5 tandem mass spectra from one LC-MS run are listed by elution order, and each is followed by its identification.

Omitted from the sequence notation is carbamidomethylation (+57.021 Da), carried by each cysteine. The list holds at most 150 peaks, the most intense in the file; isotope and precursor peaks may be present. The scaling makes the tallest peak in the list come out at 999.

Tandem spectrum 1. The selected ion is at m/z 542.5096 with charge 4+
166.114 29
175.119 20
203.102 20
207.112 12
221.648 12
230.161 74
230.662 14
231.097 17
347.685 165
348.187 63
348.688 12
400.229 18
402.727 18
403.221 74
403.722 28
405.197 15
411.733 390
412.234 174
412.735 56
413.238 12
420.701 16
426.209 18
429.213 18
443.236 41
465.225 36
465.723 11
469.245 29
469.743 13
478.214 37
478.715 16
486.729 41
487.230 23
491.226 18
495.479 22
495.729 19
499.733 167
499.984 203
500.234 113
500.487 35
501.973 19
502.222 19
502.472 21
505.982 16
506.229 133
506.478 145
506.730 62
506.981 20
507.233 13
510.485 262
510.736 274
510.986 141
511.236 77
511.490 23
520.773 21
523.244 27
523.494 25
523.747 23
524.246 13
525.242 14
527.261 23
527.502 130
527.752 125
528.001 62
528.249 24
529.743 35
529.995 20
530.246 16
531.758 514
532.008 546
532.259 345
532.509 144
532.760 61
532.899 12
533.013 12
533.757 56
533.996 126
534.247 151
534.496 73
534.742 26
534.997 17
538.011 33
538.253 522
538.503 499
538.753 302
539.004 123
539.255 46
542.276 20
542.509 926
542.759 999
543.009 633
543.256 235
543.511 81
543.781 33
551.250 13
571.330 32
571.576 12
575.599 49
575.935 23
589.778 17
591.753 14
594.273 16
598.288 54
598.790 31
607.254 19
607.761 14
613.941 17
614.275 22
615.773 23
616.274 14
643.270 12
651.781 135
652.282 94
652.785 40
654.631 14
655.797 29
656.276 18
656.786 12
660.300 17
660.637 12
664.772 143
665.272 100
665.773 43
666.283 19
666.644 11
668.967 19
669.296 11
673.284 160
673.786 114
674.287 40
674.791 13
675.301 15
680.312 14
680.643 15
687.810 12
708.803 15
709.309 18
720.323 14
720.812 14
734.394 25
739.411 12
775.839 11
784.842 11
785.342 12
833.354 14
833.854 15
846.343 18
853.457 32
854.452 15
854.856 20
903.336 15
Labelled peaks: 221.648 = y3-NH3^2 | 230.161 = y3^2 | 230.662 = y3^2 13C | 402.727 = y6-H2O^2 | 403.221 = y6-NH3^2 | 403.722 = y6-NH3^2 13C | 411.733 = y6^2 | 412.234 = y6^2 13C | 412.735 = y6^2 13C2 | 413.238 = y6^2 13C3 | 420.701 = b6-NH3^2 | 426.209 = b3-NH3 | 429.213 = b6^2 | 443.236 = b3 | 469.245 = y7^2 | 469.743 = y7^2 13C | 478.214 = b7-NH3^2 | 478.715 = b7-NH3^2 13C | 486.729 = b7^2 | 487.230 = b7^2 13C | 499.733 = y15^4 | 499.984 = y15^4 13C | 500.234 = y15^4 13C2 | 500.487 = y15^4 13C3 | 538.011 = precursor-H2O^4 | 538.253 = precursor-NH3^4 | 538.503 = precursor-NH3^4 13C | 538.753 = precursor-NH3^4 13C2 | 539.004 = precursor-NH3^4 13C3 | 542.509 = precursor^4 | 542.759 = precursor^4 13C | 543.009 = precursor^4 13C2 | 543.256 = precursor^4 13C3 | 551.250 = b8^2 | 571.330 = y4-NH3 | 575.599 = y13^3 | 575.935 = y13^3 13C | 589.778 = y9-NH3^2 | 598.288 = y9^2 | 598.790 = y9^2 13C | 607.254 = b9-NH3^2 | 607.761 = b9-NH3^2 13C | 613.941 = y14^3 | 614.275 = y14^3 13C | 615.773 = b9^2 | 616.274 = b9^2 13C | 655.797 = y10^2 | 664.772 = b10-NH3^2 | 665.272 = b10-NH3^2 13C | 665.773 = b10-NH3^2 13C2 | 673.284 = b10^2 | 673.786 = b10^2 13C | 674.287 = b10^2 13C2 | 674.791 = b10^2 13C3 | 708.803 = b11^2 | 709.309 = b11^2 13C | 720.323 = y11^2 | 734.394 = y5-NH3 | 775.839 = y12-H2O^2 | 784.842 = y12^2 | 785.342 = y12^2 13C | 846.343 = b13-NH3^2 | 854.856 = b13^2
Proposed sequence: [Carbamyl]-KRDREEDEEDAYERRK (0.99)

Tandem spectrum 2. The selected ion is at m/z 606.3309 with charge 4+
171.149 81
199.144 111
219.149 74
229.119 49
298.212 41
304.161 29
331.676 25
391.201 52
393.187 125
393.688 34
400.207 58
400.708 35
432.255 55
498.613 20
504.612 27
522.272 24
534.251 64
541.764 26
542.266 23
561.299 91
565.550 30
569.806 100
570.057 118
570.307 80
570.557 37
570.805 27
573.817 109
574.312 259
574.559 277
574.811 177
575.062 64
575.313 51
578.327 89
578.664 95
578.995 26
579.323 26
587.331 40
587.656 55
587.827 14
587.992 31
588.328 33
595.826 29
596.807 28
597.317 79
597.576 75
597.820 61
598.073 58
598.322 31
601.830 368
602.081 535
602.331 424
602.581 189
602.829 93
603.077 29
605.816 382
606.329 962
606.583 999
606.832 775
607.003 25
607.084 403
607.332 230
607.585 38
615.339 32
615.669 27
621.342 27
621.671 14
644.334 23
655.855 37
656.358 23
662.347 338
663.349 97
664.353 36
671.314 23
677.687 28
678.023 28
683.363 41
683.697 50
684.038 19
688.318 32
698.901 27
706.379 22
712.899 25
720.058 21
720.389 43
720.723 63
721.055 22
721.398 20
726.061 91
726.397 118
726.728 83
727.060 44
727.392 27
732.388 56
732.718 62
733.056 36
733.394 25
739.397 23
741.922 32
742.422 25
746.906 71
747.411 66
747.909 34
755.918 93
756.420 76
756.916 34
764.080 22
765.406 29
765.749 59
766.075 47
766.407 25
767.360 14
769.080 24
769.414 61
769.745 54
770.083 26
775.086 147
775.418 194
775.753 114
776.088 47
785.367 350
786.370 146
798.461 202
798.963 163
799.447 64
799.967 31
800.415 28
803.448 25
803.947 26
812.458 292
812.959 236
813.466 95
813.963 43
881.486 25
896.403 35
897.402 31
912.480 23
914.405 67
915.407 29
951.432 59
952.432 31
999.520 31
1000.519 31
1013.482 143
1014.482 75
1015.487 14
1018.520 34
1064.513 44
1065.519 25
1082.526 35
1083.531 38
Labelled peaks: 219.149 = a2 | 304.161 = b3 | 331.676 = y5^2 | 391.201 = y6-H2O^2 | 400.207 = y6^2 | 400.708 = y6^2 13C | 432.255 = y3 | 561.299 = y4 | 578.327 = b10-H2O^2 | 587.331 = b10^2 | 587.656 = b15^3 | 587.827 = b10^2 13C | 587.992 = b15^3 13C | 588.328 = b15^3 13C2 | 601.830 = precursor-H2O^4 | 602.081 = precursor-NH3^4 | 602.331 = precursor-NH3^4 13C | 602.581 = precursor-NH3^4 13C2 | 602.829 = precursor-NH3^4 13C3 | 606.329 = precursor^4 | 606.583 = precursor^4 13C | 606.832 = precursor^4 13C2 | 607.084 = precursor^4 13C3 | 621.342 = b16^3 | 621.671 = b16^3 13C | 644.334 = y5-H2O | 655.855 = b11^2 | 656.358 = b11^2 13C | 662.347 = y5 | 663.349 = y5 13C | 664.353 = y5 13C2 | 726.061 = y18^3 | 726.397 = y18^3 13C | 726.728 = y18^3 13C2 | 727.060 = y18^3 13C3 | 746.906 = y12^2 | 747.411 = y12^2 13C | 747.909 = y12^2 13C2 | 755.918 = b13^2 | 756.420 = b13^2 13C | 756.916 = b13^2 13C2 | 775.086 = y19^3 | 775.418 = y19^3 13C | 775.753 = y19^3 13C2 | 776.088 = y19^3 13C3 | 800.415 = b7-NH3 | 803.448 = y13^2 | 803.947 = y13^2 13C | 812.458 = b14^2 | 812.959 = b14^2 13C | 813.466 = b14^2 13C2 | 813.963 = b14^2 13C3 | 912.480 = y7 | 999.520 = y8 | 1000.519 = y8 13C
Proposed sequence: VFGRQQTLSRHLSLHTEERK (0.99)

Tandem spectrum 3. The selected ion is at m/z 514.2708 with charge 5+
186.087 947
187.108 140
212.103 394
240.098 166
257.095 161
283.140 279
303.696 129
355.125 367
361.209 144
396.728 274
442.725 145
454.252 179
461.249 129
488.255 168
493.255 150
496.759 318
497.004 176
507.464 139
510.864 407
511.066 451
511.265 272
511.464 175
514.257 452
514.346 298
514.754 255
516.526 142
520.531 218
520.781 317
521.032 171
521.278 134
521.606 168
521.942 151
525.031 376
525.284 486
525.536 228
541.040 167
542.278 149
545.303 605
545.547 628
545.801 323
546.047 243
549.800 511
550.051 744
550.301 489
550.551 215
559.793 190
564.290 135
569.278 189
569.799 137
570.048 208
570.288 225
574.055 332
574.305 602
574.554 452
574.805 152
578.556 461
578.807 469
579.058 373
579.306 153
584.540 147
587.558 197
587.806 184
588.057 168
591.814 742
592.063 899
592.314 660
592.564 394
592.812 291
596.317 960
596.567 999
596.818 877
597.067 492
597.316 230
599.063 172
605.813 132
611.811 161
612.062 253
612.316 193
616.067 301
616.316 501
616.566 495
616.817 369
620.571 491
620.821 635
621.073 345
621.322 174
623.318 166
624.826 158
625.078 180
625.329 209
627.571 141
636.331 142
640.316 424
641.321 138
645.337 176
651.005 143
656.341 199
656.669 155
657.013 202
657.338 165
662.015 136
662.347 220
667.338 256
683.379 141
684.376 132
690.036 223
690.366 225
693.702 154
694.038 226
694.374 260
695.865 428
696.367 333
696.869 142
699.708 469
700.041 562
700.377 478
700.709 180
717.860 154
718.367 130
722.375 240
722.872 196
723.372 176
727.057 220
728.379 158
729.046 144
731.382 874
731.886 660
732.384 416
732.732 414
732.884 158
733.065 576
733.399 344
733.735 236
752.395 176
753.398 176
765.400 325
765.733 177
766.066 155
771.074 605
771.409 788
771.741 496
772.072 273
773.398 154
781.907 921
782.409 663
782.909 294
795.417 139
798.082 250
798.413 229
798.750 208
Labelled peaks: 186.087 = b2 | 240.098 = b3-NH3 | 355.125 = b4-NH3 | 510.864 = precursor-NH3^5 | 511.066 = precursor-NH3^5 13C | 511.265 = precursor-NH3^5 13C2 | 511.464 = precursor-NH3^5 13C3 | 521.606 = y13^3 | 521.942 = y13^3 13C | 636.331 = y10-H2O^2 | 645.337 = y10^2 | 662.015 = y16^3 | 662.347 = y16^3 13C | 695.865 = y11^2 | 696.367 = y11^2 13C | 696.869 = y11^2 13C2 | 699.708 = y17^3 | 700.041 = y17^3 13C | 700.377 = y17^3 13C2 | 700.709 = y17^3 13C3 | 722.375 = y12-H2O^2 | 722.872 = y12-H2O^2 13C | 723.372 = y12-H2O^2 13C2 | 731.382 = y12^2 | 731.886 = y12^2 13C | 732.384 = y12^2 13C2 | 732.732 = y18^3 | 732.884 = y12^2 13C3 | 733.065 = y18^3 13C | 733.399 = y18^3 13C2 | 733.735 = y18^3 13C3 | 771.074 = y19^3 | 771.409 = y19^3 13C | 771.741 = y19^3 13C2 | 772.072 = y19^3 13C3 | 773.398 = y13-NH3^2 | 781.907 = y13^2 | 782.409 = y13^2 13C | 782.909 = y13^2 13C2
Proposed sequence: ANADVIRQHTATIRSLCDRNQK (0.90)

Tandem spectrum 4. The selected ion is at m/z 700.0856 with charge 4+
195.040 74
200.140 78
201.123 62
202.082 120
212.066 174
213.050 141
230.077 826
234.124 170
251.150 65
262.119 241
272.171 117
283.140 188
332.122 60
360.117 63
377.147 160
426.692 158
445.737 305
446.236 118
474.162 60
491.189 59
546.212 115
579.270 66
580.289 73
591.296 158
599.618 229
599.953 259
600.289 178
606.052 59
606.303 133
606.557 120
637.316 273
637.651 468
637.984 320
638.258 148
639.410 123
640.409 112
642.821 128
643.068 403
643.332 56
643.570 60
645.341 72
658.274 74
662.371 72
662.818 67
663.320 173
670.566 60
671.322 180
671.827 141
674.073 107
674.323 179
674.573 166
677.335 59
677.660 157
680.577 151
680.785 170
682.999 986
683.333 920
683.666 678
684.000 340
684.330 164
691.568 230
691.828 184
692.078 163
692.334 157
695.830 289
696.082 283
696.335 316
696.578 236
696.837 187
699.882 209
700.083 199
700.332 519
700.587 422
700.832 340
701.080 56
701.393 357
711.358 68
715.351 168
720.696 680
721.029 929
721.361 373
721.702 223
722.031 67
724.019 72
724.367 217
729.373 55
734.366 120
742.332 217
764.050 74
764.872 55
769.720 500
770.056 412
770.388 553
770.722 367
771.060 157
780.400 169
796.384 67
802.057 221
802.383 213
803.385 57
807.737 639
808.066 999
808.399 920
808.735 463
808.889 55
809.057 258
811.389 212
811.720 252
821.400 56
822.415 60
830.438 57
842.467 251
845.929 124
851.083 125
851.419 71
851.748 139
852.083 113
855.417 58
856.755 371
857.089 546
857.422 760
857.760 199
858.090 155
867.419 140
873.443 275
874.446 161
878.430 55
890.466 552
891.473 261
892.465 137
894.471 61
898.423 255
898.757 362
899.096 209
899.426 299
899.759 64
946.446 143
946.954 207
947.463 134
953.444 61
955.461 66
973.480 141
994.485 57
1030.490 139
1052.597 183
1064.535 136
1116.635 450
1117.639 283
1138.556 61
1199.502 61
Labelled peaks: 202.082 = a2 | 212.066 = b2-H2O | 213.050 = b2-NH3 | 230.077 = b2 | 234.124 = internal NF-CO | 251.150 = internal LH | 262.119 = internal NF | 272.171 = y2 | 360.117 = b3-NH3 | 377.147 = b3 | 445.737 = y7^2 | 446.236 = y7^2 13C | 474.162 = b4-NH3 | 491.189 = b4 | 591.296 = y9^2 | 599.618 = y14^3 | 599.953 = y14^3 13C | 600.289 = y14^3 13C2 | 606.052 = y19^4 | 606.303 = y19^4 13C | 606.557 = y19^4 13C2 | 637.316 = y15^3 | 637.651 = y15^3 13C | 637.984 = y15^3 13C2 | 638.258 = b5 | 642.821 = y20^4 | 645.341 = y5-NH3 | 662.371 = y5 | 671.322 = y10^2 | 671.827 = y10^2 13C | 682.999 = y16^3 | 683.333 = y16^3 13C | 683.666 = y16^3 13C2 | 684.000 = y16^3 13C3 | 695.830 = precursor-NH3^4 | 696.082 = precursor-NH3^4 13C | 696.335 = precursor-NH3^4 13C2 | 700.083 = precursor^4 | 700.332 = precursor^4 13C | 700.587 = precursor^4 13C2 | 700.832 = precursor^4 13C3 | 720.696 = y17^3 | 721.029 = y17^3 13C | 721.361 = y17^3 13C2 | 769.720 = y18^3 | 770.056 = y18^3 13C | 770.388 = y18^3 13C2 | 770.722 = y18^3 13C3 | 807.737 = y19^3 | 808.066 = y19^3 13C | 808.399 = y19^3 13C2 | 808.735 = y19^3 13C3 | 856.755 = y20^3 | 857.089 = y20^3 13C | 857.422 = y20^3 13C2 | 857.760 = y20^3 13C3 | 873.443 = y7-NH3 | 874.446 = y7-NH3 13C | 890.466 = y7 | 891.473 = y7 13C | 946.954 = y15-NH3^2 | 947.463 = y15-NH3^2 13C | 955.461 = y15^2
Proposed sequence: DNFNFLHLNRNACYQPMSFRPR (0.99)

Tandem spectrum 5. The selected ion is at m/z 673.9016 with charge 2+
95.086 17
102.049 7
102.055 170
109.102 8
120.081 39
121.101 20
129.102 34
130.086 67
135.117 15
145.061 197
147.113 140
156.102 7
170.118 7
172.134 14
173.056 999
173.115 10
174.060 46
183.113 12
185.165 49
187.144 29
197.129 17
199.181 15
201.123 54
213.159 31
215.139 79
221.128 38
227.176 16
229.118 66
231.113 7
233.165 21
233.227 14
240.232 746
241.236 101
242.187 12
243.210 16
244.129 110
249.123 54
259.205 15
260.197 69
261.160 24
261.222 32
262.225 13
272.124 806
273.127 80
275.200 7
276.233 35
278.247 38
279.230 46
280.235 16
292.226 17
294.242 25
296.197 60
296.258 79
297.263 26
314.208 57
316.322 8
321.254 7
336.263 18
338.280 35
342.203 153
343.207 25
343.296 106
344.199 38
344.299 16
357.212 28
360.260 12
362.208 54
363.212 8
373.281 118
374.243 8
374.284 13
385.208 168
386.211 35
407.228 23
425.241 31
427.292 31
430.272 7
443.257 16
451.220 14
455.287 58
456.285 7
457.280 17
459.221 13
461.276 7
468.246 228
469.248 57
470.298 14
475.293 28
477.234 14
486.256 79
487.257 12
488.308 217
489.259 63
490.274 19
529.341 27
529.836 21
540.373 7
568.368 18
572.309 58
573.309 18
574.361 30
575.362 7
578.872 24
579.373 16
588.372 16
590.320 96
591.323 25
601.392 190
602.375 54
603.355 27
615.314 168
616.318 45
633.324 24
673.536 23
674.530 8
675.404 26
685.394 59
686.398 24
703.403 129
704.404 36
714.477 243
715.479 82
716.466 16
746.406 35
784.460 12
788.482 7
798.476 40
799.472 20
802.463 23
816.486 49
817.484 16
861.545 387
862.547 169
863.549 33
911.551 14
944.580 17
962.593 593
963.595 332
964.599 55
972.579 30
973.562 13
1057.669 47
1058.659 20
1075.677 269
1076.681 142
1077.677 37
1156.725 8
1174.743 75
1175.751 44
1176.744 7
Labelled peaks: 102.055 = imm. E | 120.081 = imm. F | 129.102 = y1-H2O | 130.086 = y1-NH3 | 145.061 = a1 | 147.113 = y1 | 173.056 = b1 | 174.060 = b1 13C | 185.165 = internal VL-CO | 187.144 = internal LT-CO | 197.129 = internal LT-H2O | 199.181 = internal IL-CO | 201.123 = internal LD-CO | 213.159 = internal VL | 215.139 = internal LT | 221.128 = internal TF-CO | 227.176 = internal IL | 229.118 = internal LD | 231.113 = internal TF-H2O | 233.165 = internal FI-CO | 242.187 = y2-H2O | 244.129 = a2 | 249.123 = internal TF | 260.197 = y2 | 261.160 = internal FI | 272.124 = b2 | 273.127 = b2 13C | 296.197 = internal VLT-H2O | 314.208 = internal VLT | 342.203 = internal ILD | 343.207 = internal ILD 13C | 344.199 = internal LTF-H2O | 357.212 = a3 | 362.208 = internal LTF | 363.212 = internal LTF 13C | 373.281 = y3 | 374.243 = internal FIL | 374.284 = y3 13C | 385.208 = b3 | 386.211 = b3 13C | 455.287 = internal ILDL | 461.276 = internal VLTF | 468.246 = b4-H2O | 469.248 = b4-H2O 13C | 470.298 = y4-H2O | 475.293 = internal LTFI | 486.256 = b4 | 487.257 = b4 13C | 488.308 = y4 | 529.341 = y9-H2O^2 | 578.872 = y10-H2O^2 | 579.373 = y10-H2O^2 13C | 601.392 = y5 | 615.314 = b5-H2O | 616.318 = b5-H2O 13C | 633.324 = b5 | 714.477 = y6 | 715.479 = y6 13C | 746.406 = b6 | 861.545 = y7 | 862.547 = y7 13C | 863.549 = y7 13C2 | 944.580 = y8-H2O | 962.593 = y8 | 963.595 = y8 13C | 964.599 = y8 13C2 | 1057.669 = y9-H2O | 1058.659 = y9-NH3 | 1075.677 = y9 | 1076.681 = y9 13C | 1077.677 = y9 13C2 | 1156.725 = y10-H2O | 1174.743 = y10 | 1175.751 = y10 13C | 1176.744 = y10 13C2
Proposed sequence: [Carbamyl]-EVLTFILDLIK (0.99)

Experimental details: Derived from Homo sapiens. Recorded for this sample: strain: U2OS; treatment: hydroxyurea; time: 24 h; extract: His10-SUMO-2 conjugate purification (denaturing). Digestion was done with trypsin. The method of fragmentation was HCD.